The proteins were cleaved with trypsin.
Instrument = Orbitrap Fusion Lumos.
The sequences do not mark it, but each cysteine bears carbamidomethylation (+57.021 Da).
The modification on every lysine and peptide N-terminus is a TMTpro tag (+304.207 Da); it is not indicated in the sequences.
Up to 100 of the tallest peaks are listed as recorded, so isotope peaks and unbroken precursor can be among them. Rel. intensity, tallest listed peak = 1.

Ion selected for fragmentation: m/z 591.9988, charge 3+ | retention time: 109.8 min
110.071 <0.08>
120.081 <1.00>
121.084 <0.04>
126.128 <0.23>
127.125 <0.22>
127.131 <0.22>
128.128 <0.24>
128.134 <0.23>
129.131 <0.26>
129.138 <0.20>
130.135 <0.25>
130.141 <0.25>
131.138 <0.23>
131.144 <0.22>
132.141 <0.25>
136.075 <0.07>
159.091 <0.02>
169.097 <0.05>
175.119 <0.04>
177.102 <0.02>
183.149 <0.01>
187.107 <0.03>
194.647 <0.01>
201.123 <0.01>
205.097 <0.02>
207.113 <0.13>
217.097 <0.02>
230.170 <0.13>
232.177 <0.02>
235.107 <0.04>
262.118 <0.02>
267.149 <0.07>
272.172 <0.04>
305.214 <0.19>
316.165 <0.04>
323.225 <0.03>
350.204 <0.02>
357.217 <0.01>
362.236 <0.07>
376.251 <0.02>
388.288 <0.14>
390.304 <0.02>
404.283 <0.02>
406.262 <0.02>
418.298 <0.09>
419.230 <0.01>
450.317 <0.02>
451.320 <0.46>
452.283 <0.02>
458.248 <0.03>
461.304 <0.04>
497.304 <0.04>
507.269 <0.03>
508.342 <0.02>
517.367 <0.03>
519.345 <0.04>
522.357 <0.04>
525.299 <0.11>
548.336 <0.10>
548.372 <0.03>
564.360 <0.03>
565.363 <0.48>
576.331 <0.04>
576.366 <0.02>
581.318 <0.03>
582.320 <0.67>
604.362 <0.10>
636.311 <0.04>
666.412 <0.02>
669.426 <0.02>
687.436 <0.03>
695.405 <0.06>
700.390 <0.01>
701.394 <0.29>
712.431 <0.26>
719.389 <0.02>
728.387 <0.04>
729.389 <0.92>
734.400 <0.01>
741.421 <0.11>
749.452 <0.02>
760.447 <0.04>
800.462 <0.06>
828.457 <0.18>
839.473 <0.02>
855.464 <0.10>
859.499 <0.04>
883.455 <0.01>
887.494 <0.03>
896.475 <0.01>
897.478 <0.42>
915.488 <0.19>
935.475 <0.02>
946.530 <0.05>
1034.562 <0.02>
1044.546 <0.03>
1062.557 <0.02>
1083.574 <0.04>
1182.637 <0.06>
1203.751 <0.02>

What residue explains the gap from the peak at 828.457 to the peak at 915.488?
Between the peaks lies a gap of 87.031, matching serine (S), for which the residue mass is 87.032.

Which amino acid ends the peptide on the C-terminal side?
Lysine (K).

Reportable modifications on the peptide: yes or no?
No, none.

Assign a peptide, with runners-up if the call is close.
GYGFVSFFNK
Match probability: 99%

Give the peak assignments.
imm F (120.081), b4 (729.389), b3 (582.320), y2 (565.363), y1 (451.320), b6-18 (897.478), a4 (701.394), y3 (712.431), reporter ion (129.131), reporter ion (132.141), reporter ion (130.135), reporter ion (130.141), reporter ion (128.128), reporter ion (126.128), reporter ion (128.134), reporter ion (131.138), reporter ion (131.144), reporter ion (127.131), reporter ion (127.125), reporter ion (129.138), b6 (915.488), intact tag (305.214), b5 (828.457), int SF-28 (207.113), b2 (525.299), y2-17 (548.336), imm Y (136.075), b1 (362.236), y3-17 (695.405), a5 (800.462), y5 (946.530), int VS-18 (169.097), imm F M+1 (121.084), y4 (859.499), int SF (235.107), a2 (497.304), b7-18 (1044.546), precursor^2 (887.494), int VS (187.107), a7 (1034.562), int SF-18 (217.097), b7 (1062.557), int FN (262.118), int GF-28 (177.102), int GF (205.097)

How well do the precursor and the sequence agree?
theoretical_mz=591.9988; error=-0.1 ppm.

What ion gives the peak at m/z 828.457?
Peak at m/z 828.457, assigned b5: the first 5 residues (GYGFV), charge 1+.

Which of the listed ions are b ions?
b1, b2, b3, b4, b5, b6 and b7.